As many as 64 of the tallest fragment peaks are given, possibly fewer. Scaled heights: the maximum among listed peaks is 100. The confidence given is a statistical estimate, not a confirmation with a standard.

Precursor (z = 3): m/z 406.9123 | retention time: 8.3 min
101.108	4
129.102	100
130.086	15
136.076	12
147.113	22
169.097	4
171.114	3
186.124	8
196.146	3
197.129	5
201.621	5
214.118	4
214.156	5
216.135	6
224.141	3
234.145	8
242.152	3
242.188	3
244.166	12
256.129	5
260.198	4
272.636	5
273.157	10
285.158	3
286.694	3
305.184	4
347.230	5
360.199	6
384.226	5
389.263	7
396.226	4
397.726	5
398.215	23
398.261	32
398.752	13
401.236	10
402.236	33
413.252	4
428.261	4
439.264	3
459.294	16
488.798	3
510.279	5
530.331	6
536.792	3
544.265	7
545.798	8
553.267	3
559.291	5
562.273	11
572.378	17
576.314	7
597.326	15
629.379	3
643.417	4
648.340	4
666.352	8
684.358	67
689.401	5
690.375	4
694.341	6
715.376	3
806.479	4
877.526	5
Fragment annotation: 101.108 is a1; 129.102 is y1-H2O; 130.086 is y1-NH3; 136.076 is immonium Y; 147.113 is y1; 201.621 is y4^2+; 216.135 is y2-H2O; 234.145 is y2; 256.129 is internal PAS; 285.158 is internal NVA; 305.184 is y3; 384.226 is y4-H2O; 396.226 is b4-NH3; 401.236 is precursor-NH3^3+; 402.236 is y4; 413.252 is b4; 439.264 is y8^2+; 488.798 is y9^2+; 530.331 is y5; 559.291 is b5-NH3; 576.314 is b5; 643.417 is y6; 689.401 is b6; 806.479 is y7; 877.526 is y8
Suggested sequence: KNVAYLKPASK, secure, 99%
Mods: none
Molecular formula: C56H95N15O15
Theoretical neutral mass: 1217.7132 Da
Mass error: +1.5 ppm
Backbone bonds with an ion: 9 of 10
Protein match: Small ribosomal subunit protein uS8 (rps8, Q6LXD8)
Position in protein: 22-32
Neutral mass: 1217.715 Da
Specificity: one end was not made by the enzyme

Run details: Organisms in this study: Nitratidesulfovibrio vulgaris str. Hildenborough and Methanococcus maripaludis S2. The sample: treatment: monoculture; material: whole cells; medium: CCMA medium, anaerobic, 37 °C; time: stationary phase. Proteins were subjected to digestion with trypsin. Instrument: Orbitrap Exploris 480, HCD.